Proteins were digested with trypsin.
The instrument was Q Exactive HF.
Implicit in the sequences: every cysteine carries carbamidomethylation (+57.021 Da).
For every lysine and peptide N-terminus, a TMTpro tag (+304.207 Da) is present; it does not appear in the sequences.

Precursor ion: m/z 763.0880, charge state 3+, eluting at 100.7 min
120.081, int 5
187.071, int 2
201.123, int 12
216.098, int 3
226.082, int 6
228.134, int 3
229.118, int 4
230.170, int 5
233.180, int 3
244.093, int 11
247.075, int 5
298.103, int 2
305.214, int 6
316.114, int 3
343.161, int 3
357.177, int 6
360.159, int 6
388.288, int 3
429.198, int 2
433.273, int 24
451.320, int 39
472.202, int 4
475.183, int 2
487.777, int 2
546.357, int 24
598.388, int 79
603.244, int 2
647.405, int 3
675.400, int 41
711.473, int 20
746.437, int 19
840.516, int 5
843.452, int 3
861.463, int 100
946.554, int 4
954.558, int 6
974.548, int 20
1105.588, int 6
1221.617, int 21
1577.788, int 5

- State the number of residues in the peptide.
  Length: 14 residues.

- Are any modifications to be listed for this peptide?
  None to report.

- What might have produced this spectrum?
  1) QLEADIMDINEIFK 99%

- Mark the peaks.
  120.081,imm(F)
187.071,int(AD)
201.123,int(DI-CO)
216.098,int(NE-CO)
226.082,int(NE-H2O)
228.134,int(IN)
229.118,int(DI)
244.093,int(NE)
247.075,int(MD)
298.103,int(EAD-H2O)
305.214,intact tag
316.114,int(EAD)
343.161,int(DIN)
357.177,int(INE)
360.159,int(DIM)
429.198,int(LEAD)
433.273,b1+
451.320,y1+
472.202,int(DINE)
475.183,int(DIMD)
546.357,b2+
598.388,y2+
647.405,a3+
675.400,b3+
711.473,y3+
746.437,b4+
840.516,y4+
843.452,b5-H2O+
861.463,b5+
946.554,a6+
954.558,y5+
974.548,b6+
1105.588,b7+

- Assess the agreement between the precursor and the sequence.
  Since the calculated m/z is 763.0882, the error works out to -0.2 ppm.